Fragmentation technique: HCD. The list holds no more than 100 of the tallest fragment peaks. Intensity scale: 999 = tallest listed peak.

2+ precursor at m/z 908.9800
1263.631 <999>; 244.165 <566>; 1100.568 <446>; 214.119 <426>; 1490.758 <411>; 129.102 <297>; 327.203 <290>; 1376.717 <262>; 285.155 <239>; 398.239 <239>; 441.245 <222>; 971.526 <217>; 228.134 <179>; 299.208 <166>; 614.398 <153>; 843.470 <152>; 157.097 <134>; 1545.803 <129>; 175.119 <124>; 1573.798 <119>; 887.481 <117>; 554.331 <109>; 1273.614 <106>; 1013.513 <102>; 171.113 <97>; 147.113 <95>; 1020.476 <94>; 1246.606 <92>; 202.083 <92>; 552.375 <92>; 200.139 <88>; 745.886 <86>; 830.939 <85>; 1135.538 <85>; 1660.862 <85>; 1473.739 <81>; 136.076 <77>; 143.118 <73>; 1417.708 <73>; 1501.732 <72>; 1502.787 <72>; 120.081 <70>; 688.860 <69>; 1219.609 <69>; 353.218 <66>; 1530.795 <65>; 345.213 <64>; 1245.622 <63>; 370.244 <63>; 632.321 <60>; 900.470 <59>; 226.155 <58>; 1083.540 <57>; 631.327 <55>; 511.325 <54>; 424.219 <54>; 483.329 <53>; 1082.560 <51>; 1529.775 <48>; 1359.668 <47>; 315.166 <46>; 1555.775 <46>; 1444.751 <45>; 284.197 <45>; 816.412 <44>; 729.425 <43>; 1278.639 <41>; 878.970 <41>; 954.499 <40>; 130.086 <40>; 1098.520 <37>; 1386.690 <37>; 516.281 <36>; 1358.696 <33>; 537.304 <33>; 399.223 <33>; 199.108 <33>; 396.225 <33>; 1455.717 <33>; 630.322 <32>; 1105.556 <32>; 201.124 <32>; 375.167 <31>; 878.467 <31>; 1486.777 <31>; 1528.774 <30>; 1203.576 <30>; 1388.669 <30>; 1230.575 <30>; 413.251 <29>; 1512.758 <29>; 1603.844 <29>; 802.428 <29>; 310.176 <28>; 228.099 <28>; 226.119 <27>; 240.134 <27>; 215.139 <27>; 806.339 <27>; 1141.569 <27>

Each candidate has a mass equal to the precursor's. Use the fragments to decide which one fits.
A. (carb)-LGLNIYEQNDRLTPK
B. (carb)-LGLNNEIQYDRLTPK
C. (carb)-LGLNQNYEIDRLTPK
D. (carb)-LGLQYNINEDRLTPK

Candidate A: (carb)-LGLNIYEQNDRLTPK.

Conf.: confident, 99%
Interpreted peaks: a1 at 129.102 | y1-NH3 at 130.086 | imm. Y at 136.076 | internal GL-CO at 143.118 | y1 at 147.113 | b1 at 157.097 | internal GL at 171.113 | internal TP at 199.108 | internal LN-CO at 200.139 | b2 at 214.119 | internal LT at 215.139 | y2-H2O at 226.155 | internal LN at 228.134 | y2 at 244.165 | internal GLN at 285.155 | a3 at 299.208 | b3 at 327.203 | y3 at 345.213 | internal GLNI at 398.239 | a4 at 413.251 | b4-NH3 at 424.219 | b4 at 441.245 | b5-NH3 at 537.304 | b5 at 554.331 | y5 at 614.398 | y10 2+ at 632.321 | y11 2+ at 688.860 | y6 at 729.425 | y12 2+ at 745.886 | y13 2+ at 802.428 | y14 2+ at 830.939 | y7 at 843.470 | prec-NH3 2+ at 900.470 | y8-NH3 at 954.499 | y8 at 971.526 | y9-H2O at 1082.560 | y9-NH3 at 1083.540 | y9 at 1100.568 | y10-H2O at 1245.622 | y10-NH3 at 1246.606 | y10 at 1263.631 | y11-H2O at 1358.696 | b11 at 1359.668 | y11 at 1376.717 | b12-NH3 at 1455.717 | y12-NH3 at 1473.739 | y12 at 1490.758 | a13 at 1545.803 | b13-H2O at 1555.775 | b13 at 1573.798 | y13 at 1603.844 | y14 at 1660.862